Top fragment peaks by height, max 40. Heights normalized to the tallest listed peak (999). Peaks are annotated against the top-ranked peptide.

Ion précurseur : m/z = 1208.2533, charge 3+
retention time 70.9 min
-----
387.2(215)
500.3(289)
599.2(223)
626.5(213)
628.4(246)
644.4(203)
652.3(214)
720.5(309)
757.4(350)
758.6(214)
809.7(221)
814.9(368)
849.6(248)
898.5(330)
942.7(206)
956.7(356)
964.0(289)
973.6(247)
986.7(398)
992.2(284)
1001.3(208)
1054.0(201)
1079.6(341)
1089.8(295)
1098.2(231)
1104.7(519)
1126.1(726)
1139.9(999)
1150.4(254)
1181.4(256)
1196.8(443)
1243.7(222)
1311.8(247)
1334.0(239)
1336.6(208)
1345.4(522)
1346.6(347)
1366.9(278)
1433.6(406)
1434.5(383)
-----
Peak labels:
  500.3 y4
  599.2 y5 +V
  1243.7 y11
  1139.9 y23^2
  1311.8 y27^2
  1433.6 y29^2 +PM[Oxidation]
  1089.8 y33^3
  626.5 b6
  757.4 b7 +M
  1001.3 b9 +PM[Oxidation]
  1345.4 b13
  1126.1 b24^2
  1054.0 y21-17^2 or y21-18^2
  758.6 b7 13C
  1346.6 b13 13C
Proposed sequence: IQDVGLMPM[Oxidation]GGMVPGPVSAAAPASEAAEEEDVPKQK (leaning); IQDVGLMPMGGM[Oxidation]VPGPVSAAAPASEAAEEEDVPKQK (doubtful)
Taxon: Mus musculus

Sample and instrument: Species of origin: Mus musculus. Conditions of this sample: strain: C57BL/6; material: jejunum enterocytes. enzyme=trypsin. The fragmentation method was HCD. Fragment m/z values are accurate only to about 0.5.